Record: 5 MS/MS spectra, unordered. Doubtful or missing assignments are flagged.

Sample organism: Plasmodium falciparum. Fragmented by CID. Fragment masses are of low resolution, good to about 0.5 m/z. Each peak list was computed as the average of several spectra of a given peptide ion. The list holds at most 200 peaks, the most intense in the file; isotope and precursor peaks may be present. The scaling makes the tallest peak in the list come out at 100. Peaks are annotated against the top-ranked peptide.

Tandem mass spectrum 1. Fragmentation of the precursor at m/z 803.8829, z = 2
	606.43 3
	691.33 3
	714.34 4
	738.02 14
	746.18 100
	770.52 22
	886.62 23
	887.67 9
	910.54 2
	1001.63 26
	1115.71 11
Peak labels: 886.62 = y7+ | 1001.63 = y8+ +D | 606.43 = b5+ | 887.67 = y7+ M+1
Potential peptides: {"SS[+79.9663]HTLDNKELQVR": "30%", "S[+79.9663]SHTLDNKELQVR": "20%", "SSHT[+79.9663]LDNKELQVR": "10%"}
The fragments leave the site open.

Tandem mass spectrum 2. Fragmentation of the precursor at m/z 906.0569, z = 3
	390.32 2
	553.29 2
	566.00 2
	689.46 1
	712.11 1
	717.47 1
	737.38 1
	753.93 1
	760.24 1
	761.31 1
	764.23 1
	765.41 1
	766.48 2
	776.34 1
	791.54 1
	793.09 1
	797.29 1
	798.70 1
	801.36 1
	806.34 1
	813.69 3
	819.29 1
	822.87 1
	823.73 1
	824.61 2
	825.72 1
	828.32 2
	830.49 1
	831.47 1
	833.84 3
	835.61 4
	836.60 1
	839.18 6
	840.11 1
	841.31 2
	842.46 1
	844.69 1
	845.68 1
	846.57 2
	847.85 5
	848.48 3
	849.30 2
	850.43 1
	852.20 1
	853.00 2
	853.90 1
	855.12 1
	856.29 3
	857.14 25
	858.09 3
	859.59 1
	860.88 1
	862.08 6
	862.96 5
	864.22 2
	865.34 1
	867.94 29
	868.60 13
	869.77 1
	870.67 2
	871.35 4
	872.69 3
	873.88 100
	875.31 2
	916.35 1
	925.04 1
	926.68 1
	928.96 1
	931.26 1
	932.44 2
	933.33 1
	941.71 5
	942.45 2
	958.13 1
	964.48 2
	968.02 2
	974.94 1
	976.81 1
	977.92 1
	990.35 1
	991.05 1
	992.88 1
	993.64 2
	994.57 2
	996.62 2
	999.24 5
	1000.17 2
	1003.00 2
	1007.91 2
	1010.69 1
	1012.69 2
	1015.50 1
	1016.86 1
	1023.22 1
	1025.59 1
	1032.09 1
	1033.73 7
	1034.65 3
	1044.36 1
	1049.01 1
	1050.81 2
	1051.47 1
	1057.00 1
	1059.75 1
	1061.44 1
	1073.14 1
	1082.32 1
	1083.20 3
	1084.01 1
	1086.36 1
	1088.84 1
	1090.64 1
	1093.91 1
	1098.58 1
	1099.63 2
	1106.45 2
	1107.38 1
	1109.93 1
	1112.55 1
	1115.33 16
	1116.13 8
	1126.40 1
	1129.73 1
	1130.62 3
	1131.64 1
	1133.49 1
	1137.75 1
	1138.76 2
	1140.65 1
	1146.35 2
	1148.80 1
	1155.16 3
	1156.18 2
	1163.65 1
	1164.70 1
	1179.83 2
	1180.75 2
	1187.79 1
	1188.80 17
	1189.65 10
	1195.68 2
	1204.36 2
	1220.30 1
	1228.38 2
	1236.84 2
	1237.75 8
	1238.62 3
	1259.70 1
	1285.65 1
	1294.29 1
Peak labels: 766.48 = y6+ | 993.64 = y8+ +LN | 1130.62 = y9+ +H | 941.71 = y15++ | 999.24 = y16++ +D | 1237.75 = y19++ +FYS[+79.9663] | 1033.73 = y17-H3PO4++ | 1115.33 = y18-H3PO4++ | 1188.80 = y19-H3PO4++ | 813.69 = b13-H3PO4++ | 873.88 = prec-H3PO4+++ | 1131.64 = y9+ M+1
Potential peptides: {"NKFYS[+79.9663]DSENEYEHLNNQTIYK": "90%", "NKFYSDS[+79.9663]ENEYEHLNNQTIYK": "5%"}
The fragments leave the site open.
Molecular formula: C116H167N30O44P

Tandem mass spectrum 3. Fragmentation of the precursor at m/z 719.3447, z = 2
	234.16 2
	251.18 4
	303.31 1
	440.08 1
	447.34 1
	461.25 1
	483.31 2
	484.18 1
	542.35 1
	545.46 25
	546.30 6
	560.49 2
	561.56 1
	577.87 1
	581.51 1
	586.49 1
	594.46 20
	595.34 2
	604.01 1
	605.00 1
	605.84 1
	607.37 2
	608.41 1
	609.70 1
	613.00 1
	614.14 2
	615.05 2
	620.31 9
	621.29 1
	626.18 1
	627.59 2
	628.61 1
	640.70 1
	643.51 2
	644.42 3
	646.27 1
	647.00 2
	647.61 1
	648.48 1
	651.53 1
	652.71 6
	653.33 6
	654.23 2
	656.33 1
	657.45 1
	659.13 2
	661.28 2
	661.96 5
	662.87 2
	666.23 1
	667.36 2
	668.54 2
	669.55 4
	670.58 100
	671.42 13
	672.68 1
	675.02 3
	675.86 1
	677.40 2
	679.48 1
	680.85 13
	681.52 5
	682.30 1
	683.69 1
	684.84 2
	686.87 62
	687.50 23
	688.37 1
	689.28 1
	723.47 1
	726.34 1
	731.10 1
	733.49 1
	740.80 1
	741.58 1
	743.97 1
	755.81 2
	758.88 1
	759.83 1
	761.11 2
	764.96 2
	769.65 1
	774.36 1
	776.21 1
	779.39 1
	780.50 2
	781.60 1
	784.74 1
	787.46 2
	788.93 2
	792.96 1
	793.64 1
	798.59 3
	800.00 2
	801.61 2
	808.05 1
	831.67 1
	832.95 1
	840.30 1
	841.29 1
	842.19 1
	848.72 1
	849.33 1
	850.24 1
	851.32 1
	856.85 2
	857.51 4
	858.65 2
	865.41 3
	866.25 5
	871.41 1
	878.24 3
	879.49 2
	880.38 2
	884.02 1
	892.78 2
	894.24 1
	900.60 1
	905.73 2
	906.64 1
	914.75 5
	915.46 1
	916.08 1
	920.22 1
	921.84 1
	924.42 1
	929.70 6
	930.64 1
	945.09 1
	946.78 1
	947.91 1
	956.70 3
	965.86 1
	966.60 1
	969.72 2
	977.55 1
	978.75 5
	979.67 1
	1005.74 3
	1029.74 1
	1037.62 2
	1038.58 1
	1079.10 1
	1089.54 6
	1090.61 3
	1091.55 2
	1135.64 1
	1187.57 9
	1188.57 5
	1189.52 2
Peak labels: 878.24 = y6+ | 1187.57 = y9+ +PIV | 594.46 = y9++ | 251.18 = b2+ +LH | 560.49 = b5+ +PIV | 857.51 = b7+ +HC[+57.0215] | 643.51 = y5-H3PO4+ | 1089.54 = y9-H3PO4+ | 545.46 = y9-H3PO4++ | 669.55 = a6+ | 670.58 = prec-H3PO4++ | 561.56 = b5+ M+1 | 858.65 = b7+ M+1 | 1188.57 = y9+ M+1
Potential peptides: {"LHPIVHC[+57.0215]PT[+79.9663]QR": "99%"}
Molecular formula: C59H97N20O18PS

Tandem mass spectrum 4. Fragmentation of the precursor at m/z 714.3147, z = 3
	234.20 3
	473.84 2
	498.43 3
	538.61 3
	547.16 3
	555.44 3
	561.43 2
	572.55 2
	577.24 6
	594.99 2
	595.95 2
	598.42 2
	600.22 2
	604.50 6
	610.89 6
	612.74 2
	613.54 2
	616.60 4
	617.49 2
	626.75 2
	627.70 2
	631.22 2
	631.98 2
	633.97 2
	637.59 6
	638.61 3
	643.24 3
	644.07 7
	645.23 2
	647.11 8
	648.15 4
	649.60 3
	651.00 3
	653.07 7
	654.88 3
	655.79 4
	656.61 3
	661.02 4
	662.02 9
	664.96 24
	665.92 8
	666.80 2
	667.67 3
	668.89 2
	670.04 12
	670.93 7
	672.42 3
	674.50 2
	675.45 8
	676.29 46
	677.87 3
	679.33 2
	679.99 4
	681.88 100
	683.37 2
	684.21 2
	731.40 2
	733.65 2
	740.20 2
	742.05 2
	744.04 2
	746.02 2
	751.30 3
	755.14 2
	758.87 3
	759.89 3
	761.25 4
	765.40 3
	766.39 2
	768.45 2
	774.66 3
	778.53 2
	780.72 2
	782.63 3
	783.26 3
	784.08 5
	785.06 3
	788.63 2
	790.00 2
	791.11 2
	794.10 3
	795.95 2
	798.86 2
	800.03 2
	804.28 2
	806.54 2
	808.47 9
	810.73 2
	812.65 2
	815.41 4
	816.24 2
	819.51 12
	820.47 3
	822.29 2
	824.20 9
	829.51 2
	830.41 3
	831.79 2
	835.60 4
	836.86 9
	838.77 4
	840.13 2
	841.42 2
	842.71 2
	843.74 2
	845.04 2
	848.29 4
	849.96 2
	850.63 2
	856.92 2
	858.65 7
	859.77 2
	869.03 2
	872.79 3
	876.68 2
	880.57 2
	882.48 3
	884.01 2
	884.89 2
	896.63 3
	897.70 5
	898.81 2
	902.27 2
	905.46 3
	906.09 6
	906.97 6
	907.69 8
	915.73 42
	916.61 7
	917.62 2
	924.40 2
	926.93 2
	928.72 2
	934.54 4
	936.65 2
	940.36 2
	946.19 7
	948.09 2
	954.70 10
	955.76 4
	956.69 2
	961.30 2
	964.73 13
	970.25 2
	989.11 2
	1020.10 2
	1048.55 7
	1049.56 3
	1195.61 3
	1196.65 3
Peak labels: 234.20 = y2+ +SK | 577.24 = y5+ +NND | 819.51 = y7+ +LE | 934.54 = y8+ +D | 1048.55 = y9+ +N | 1195.61 = y10+ +F | 824.20 = y14++ | 964.73 = y16++ +NS[+79.9663] | 676.29 = y17+++ +V | 662.02 = b11++ | 954.70 = b16++ | 915.73 = y16-H3PO4++ | 498.43 = b9-H3PO4++ | 555.44 = b10-H3PO4++ | 905.46 = b16-H3PO4++ | 681.88 = prec-H3PO4+++ | 820.47 = y7+ M+1 | 1049.56 = y9+ M+1 | 1196.65 = y10+ M+1
Potential peptides: {"NVNS[+79.9663]SKHVFNDLENNDSK": "75%", "NVNSS[+79.9663]KHVFNDLENNDSK": "20%"}
The fragments leave the site open.

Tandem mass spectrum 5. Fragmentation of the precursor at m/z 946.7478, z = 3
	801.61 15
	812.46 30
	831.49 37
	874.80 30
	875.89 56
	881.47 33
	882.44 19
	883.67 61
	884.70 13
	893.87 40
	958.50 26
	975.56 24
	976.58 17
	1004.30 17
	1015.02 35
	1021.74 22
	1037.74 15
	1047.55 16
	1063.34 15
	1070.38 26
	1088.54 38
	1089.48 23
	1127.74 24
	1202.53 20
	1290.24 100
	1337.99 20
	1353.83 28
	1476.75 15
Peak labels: 831.49 = y7+ | 1476.75 = y12+ | 875.89 = y14++ +NC[+57.0215] | 1070.38 = y17++ +LYL | 1127.74 = y18++ +N | 812.46 = b7+ | 975.56 = b8+ +Y | 1088.54 = b9+ +L | 1202.53 = b10+ +N | 1004.30 = b16++ | 1290.24 = b21++ | 883.67 = y15-H3PO4++ | 1021.74 = y17-H3PO4++ | 958.50 = b8-NH3+ | 976.58 = b8+ M+1 | 1089.48 = b9+ M+1
Potential peptides: {"LNENNNLYLNC[+57.0215]LS[+79.9663]DSYDENNVIK": "60%", "LNENNNLYLNC[+57.0215]LSDS[+79.9663]YDENNVIK": "20%", "LNENNNLYLNC[+57.0215]LSDSY[+79.9663]DENNVIK": "5%"}
The fragments leave the site open.